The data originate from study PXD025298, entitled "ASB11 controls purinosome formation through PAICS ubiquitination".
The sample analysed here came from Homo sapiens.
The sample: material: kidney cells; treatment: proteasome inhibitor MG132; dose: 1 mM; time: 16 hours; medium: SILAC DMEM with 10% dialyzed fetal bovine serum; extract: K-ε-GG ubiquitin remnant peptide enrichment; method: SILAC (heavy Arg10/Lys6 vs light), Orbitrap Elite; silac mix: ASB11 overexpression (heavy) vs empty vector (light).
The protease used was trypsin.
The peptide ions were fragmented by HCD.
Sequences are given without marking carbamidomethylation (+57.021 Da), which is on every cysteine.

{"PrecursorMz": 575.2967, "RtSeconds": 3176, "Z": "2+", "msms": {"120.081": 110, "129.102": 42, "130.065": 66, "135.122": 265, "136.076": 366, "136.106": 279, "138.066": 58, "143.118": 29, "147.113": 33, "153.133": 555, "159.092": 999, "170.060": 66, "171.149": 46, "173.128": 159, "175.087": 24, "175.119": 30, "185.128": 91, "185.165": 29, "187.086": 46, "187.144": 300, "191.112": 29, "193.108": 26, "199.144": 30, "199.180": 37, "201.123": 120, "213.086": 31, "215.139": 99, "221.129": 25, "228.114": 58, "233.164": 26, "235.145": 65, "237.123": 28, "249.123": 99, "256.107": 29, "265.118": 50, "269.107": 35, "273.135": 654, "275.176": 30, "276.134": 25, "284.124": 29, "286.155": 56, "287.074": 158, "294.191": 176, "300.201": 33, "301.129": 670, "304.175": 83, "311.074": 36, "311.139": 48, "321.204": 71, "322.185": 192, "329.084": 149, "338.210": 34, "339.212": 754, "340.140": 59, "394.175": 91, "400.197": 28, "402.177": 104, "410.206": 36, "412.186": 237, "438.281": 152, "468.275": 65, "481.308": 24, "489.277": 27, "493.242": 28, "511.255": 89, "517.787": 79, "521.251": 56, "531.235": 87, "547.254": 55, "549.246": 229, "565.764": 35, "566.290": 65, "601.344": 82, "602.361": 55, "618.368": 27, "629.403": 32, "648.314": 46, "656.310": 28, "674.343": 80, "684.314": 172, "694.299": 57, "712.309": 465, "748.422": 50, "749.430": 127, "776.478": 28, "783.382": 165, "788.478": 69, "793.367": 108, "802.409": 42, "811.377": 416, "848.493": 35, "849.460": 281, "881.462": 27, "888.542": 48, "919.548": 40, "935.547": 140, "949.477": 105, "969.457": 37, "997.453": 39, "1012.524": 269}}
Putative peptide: HYTFYVWK[+6.0201] [firm, 99%]
Modifications: a heavy SILAC label on K8 | Molecular formula: C53[13C]6H74N12O12 | Bond coverage: 7 of 7 | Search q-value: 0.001 | Precursor neutral mass: 1148.579 Da | Residues the ladder does not order: none
Annotation: 120.081 immonium F; 135.122 y1-H2O; 136.076 immonium Y; 136.106 y1-NH3; 153.133 y1; 159.092 immonium W; 221.129 int. TF-CO; 237.123 int. YT-CO; 249.123 int. TF; 265.118 int. YT; 273.135 a2; 286.155 int. VW; 301.129 b2; 311.139 int. FY; 321.204 y2-H2O; 322.185 y2-NH3; 339.212 y2; 394.175 int. YTF-H2O; 402.177 b3; 410.206 int. FYV; 412.186 int. YTF; 438.281 y3; 511.255 int. TFYV; 521.251 a4; 531.235 b4-H2O; 549.246 b4; 566.290 p-H2O^2; 601.344 y4; 684.314 a5; 694.299 b5-H2O; 712.309 b5; 783.382 a6; 793.367 b6-H2O; 811.377 b6; 849.460 y6; 969.457 a7; 997.453 b7; 1012.524 y7